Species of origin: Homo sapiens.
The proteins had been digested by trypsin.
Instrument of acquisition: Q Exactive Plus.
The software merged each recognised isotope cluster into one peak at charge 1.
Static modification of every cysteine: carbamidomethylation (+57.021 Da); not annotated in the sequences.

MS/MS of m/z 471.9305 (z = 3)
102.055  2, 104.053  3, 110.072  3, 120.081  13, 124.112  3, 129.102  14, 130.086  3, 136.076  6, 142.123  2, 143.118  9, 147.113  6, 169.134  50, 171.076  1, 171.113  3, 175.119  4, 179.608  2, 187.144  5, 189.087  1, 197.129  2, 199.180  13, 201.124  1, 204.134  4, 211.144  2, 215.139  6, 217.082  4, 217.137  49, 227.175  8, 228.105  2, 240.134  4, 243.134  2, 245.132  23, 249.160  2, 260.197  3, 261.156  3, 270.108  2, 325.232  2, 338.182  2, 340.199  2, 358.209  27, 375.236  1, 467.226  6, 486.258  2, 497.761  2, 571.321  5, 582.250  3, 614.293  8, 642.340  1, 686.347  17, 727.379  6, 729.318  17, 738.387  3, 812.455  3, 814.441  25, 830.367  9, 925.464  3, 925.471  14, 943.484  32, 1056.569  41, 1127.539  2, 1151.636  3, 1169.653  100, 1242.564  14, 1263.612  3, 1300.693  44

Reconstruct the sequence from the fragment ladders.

Precursor m/z = 471.9305, charge = 3+, neutral mass = 1412.770 Da.

y ions: C-terminus first, starting mass water plus a proton (19.018):
y1 147.113: +128.095 = K
y2 204.134: +57.021 = G
y3 261.156: +57.022 = G
y ion 571.321: +310.165 = residues left unassigned
y ion 686.347: +115.026 = D
y ion 814.441: +128.094 = K
y ion 943.484: +129.043 = E
y ion 1169.653: +226.169 = perhaps L/I + L/I
y ion 1300.693: +131.040 = M
Subtract the last y ion from the whole peptide (MH+): 113.08 = L/I

Beginning at a proton (1.007), read the b ions from the N-terminus:
b2 245.132: +244.125 = a gap (could be F + P, or L/I + M, in either order)
b ion 1056.569: +811.437 = residues left unassigned

Joining the ladders at b 1056.569 and y 571.321: 213.11 = a gap (could be G + R, or N + V, in either order)
Joining the ladders at b 1056.569 and y 261.156: 97.06 = P

That gives LM<gap 226.169>EKD<gap 213.11>PGGK; these steps do not settle the rest. Read L as L or I.

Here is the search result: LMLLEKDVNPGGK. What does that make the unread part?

The gap of 226.169 is LL, calculated 226.168.
The gap of 213.11 is VN, calculated 213.111.
Its calculated mass is 1412.770 Da, and the precursor gives 1412.770.

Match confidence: 99%
Peak assignments:
m/z 102.055: imm E
m/z 104.053: imm M
m/z 129.102: y1-H2O
m/z 130.086: y1-NH3
m/z 147.113: y1
m/z 179.608: y4²⁺
m/z 199.180: LL-CO internal
m/z 204.134: y2
m/z 215.139: LE-CO internal
m/z 217.137: a2
m/z 227.175: LL internal
m/z 243.134: LE internal
m/z 245.132: b2
m/z 261.156: y3
m/z 340.199: y4-H2O
m/z 486.258: LEKD internal
m/z 571.321: y6
m/z 642.340: y12-NH3²⁺
m/z 686.347: y7
m/z 814.441: y8
m/z 925.471: y9-H2O
m/z 943.484: y9
m/z 1056.569: b9
m/z 1151.636: y11-H2O
m/z 1169.653: y11
m/z 1300.693: y12